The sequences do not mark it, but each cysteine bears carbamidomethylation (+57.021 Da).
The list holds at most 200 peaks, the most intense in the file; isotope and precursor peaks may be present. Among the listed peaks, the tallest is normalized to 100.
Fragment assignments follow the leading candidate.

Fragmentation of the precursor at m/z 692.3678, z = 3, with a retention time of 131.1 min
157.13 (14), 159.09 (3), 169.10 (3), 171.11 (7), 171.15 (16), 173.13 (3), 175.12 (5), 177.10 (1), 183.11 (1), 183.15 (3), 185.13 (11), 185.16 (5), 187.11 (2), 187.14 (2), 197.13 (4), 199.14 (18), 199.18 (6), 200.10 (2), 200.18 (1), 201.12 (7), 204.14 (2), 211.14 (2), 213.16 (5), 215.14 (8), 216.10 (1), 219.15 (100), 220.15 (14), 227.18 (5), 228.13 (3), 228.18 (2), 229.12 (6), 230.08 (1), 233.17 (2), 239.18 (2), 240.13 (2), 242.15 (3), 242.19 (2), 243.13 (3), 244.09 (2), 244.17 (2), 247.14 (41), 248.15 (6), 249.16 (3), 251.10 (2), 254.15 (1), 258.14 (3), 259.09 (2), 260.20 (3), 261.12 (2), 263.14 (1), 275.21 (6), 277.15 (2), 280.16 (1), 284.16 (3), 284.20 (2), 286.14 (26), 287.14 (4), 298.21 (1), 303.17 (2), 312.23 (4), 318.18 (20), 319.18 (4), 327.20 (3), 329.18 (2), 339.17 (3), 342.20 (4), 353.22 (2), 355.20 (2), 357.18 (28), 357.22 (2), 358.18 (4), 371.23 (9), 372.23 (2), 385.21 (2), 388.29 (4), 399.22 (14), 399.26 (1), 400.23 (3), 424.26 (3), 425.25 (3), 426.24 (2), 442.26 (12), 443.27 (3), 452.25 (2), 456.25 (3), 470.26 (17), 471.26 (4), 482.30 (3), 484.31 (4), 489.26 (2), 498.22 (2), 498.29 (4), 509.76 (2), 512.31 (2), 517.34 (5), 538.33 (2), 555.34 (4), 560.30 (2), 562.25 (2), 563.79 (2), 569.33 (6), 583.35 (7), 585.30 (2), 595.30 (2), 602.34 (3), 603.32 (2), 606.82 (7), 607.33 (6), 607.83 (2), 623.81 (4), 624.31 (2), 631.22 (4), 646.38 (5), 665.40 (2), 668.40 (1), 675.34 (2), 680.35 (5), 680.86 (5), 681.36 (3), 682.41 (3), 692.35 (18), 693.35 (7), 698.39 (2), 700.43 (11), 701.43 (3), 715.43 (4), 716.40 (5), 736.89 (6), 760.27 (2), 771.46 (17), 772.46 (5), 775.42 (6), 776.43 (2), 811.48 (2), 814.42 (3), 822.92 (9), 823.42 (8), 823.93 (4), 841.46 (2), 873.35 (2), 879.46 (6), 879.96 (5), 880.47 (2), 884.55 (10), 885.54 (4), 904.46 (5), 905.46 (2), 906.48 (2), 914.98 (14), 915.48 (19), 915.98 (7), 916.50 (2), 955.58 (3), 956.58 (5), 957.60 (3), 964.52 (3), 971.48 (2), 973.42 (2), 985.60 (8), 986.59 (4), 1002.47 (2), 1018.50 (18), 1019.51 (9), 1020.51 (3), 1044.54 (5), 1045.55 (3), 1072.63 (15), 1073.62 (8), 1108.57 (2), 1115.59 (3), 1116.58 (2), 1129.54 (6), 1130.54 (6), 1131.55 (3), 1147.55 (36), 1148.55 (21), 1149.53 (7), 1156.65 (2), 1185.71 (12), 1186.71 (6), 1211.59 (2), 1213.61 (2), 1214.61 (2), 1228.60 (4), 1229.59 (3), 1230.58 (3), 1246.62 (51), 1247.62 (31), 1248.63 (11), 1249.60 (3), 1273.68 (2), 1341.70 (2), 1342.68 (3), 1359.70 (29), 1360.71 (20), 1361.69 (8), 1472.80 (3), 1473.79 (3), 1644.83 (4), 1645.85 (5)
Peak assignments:
mz,ion
275.21,y2
388.29,y3
517.34,y4
646.38,y5
775.42,y6
904.46,y7
1018.50,y8
509.76,y8 2+
1147.55,y9
1246.62,y10
623.81,y10 2+
1359.70,y11
680.35,y11 2+
1472.80,y12
736.89,y12 2+
1644.83,y14
822.92,y14 2+
879.46,y15 2+
914.98,y16 2+
964.52,y17 2+
247.14,b2
318.18,b3
603.32,b6
716.40,b7
1129.54,y9-H2O
1130.54,y9-NH3
1228.60,y10-H2O
1341.70,y11-H2O
1342.68,y11-NH3
906.48,y16-NH3 2+
585.30,b6-H2O
698.39,b7-H2O
811.48,b8-H2O
219.15,a2
157.13,int(AL-CO)
171.11,int(VA)
185.13,int(AL)
185.16,int(IV-CO)
199.18,int(II-CO)
201.12,int(DI-CO)
213.16,int(IV)
215.14,int(EL-CO)
216.10,int(EN-CO)
227.18,int(II)
229.12,int(DI)
242.15,int(ALG)
242.19,int(LK)
243.13,int(EL)
244.09,int(EN)
259.09,int(EE)
284.20,int(VAL)
286.14,int(LGD)
342.20,int(DII)
353.22,int(ELK-H2O)
357.18,int(ALGD)
371.23,int(ELK)
399.22,int(LGDI)
456.25,int(IVEN)
200.18,int(II-CO) M+1
220.15,a2 M+1
228.18,int(II) M+1
248.15,b2 M+1
287.14,int(LGD) M+1
319.18,b3 M+1
358.18,int(ALGD) M+1
372.23,int(ELK) M+1
400.23,int(LGDI) M+1
624.31,y10 2+ M+1
680.86,y11 2+ M+1
681.36,y11 2+ M+2
776.43,y6 M+1
823.42,y14 2+ M+1
823.93,y14 2+ M+2
879.96,y15 2+ M+1
880.47,y15 2+ M+2
905.46,y7 M+1
915.48,y16 2+ M+1
1019.51,y8 M+1
1020.51,y8 M+2
1131.55,y9-NH3 M+1
1148.55,y9 M+1
1247.62,y10 M+1
1248.63,y10 M+2
1360.71,y11 M+1
Sequences that fit: {"FVALGDIIVENEEEELKK": "99%"}
Chemical formula: C93H151N21O32; Precursor error: -0.9 ppm; Bond coverage: 15 of 17; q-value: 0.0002; Species: Aquifex aeolicus

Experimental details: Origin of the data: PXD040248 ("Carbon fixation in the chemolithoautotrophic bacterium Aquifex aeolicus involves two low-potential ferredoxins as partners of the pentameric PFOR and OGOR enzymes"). Organism of origin: Aquifex aeolicus. Conditions of this sample: strain: VF5; material: cells; medium: SME mineral medium with thiosulfate under H2/CO2; time: late exponential phase; extract: total protein extract (5% SDS), S-Trap digestion. Digestion protease: trypsin. Mass spectrometer: Q Exactive. Fragmentation method: HCD.